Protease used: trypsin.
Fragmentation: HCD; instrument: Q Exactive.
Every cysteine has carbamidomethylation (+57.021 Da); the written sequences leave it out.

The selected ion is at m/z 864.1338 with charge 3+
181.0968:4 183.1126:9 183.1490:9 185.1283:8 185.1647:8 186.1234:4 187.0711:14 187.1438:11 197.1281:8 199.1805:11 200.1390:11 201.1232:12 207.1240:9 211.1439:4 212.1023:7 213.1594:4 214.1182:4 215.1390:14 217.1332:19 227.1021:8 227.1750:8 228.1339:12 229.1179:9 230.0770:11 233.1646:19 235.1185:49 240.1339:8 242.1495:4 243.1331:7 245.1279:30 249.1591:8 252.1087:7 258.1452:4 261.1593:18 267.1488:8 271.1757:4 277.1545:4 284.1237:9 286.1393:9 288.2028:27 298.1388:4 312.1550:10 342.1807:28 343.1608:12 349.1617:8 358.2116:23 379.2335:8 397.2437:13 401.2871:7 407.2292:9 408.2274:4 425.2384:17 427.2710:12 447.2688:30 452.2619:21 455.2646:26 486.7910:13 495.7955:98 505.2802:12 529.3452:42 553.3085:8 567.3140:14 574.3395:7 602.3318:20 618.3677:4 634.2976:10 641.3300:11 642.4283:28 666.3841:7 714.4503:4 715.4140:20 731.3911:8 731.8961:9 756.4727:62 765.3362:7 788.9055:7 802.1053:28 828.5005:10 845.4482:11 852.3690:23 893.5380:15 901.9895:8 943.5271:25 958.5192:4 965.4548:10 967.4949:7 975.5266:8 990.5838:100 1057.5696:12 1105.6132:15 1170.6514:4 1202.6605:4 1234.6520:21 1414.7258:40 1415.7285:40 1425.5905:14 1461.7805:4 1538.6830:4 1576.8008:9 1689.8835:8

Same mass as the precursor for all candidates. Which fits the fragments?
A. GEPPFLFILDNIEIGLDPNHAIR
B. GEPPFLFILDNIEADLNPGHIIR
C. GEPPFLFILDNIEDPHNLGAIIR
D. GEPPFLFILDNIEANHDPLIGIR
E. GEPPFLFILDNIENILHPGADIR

C = GEPPFLFILDNIEDPHNLGAIIR.

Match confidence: 99%
Fragment assignments: 288.2028 -> y2, 401.2871 -> y3, 529.3452 -> y5, 642.4283 -> y6, 756.4727 -> y7, 893.5380 -> y8, 447.2688 -> y8++, 990.5838 -> y9, 495.7955 -> y9++, 1105.6132 -> y10, 553.3085 -> y10++, 1234.6520 -> y11, 1461.7805 -> y13, 731.3911 -> y13++, 1576.8008 -> y14, 788.9055 -> y14++, 1689.8835 -> y15, 845.4482 -> y15++, 901.9895 -> y16++, 975.5266 -> y17++, 1202.6605 -> y21++, 802.1053 -> y21+++, 187.0711 -> b2, 284.1237 -> b3, 641.3300 -> b6, 271.1757 -> y2-NH3, 242.1495 -> LGA internal, 342.1807 -> PPF internal, 343.1608 -> LDN internal, 349.1617 -> PHN internal, 358.2116 -> PFL internal, 408.2274 -> FLF internal, 455.2646 -> PPFL internal, 505.2802 -> PFLF internal, 602.3318 -> PPFLF internal, 618.3677 -> PFLFI internal, 715.4140 -> PPFLFI internal, 731.8961 -> y13++ 13C